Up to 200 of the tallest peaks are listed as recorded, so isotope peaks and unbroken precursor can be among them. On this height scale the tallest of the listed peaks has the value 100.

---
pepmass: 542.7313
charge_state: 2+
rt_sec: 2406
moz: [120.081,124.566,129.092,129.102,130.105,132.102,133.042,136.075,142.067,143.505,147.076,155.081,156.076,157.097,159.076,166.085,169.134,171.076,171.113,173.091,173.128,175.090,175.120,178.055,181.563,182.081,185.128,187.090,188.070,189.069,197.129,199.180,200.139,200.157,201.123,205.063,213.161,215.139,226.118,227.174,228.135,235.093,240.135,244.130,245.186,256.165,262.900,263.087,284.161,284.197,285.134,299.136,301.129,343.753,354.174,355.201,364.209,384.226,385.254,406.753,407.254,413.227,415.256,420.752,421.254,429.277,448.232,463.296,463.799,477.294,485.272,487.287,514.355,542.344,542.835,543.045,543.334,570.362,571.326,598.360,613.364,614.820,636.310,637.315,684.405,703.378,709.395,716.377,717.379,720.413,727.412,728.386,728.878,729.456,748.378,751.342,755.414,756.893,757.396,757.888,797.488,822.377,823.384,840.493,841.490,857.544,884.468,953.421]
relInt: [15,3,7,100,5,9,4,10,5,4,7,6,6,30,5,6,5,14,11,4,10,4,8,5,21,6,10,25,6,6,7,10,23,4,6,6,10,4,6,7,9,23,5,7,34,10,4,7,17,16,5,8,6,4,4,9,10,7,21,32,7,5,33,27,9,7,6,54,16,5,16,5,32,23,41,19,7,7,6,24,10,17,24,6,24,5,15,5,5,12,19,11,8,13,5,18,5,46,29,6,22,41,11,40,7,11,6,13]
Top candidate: MMADSTSRW
Est. probability: 90%
Competing matches: n/a
PTMs: none
Elemental formula: C44H69N13O15S2
Theoretical neutral mass: 1083.4478 Da
Intensity explained: 10%
Bond coverage: 5 of 8
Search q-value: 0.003
Observed mass: 1083.448 Da
Specificity: one end was not made by the enzyme
Stretches of unproven order: S5-T6, S7-W9
Matched peaks: y3+ = 448.232, y5+ = 636.310, y6+ = 751.342, y7+ = 822.377, y8+ = 953.421, b2+ = 263.087, a2+ = 235.093, y5+ iso1 = 637.315, y7+ iso1 = 823.384

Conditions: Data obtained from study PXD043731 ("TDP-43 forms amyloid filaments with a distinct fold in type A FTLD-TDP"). The sample is from Homo sapiens. The proteins had been digested by chymotrypsin. Instrument: Orbitrap Eclipse; fragmentation: HCD.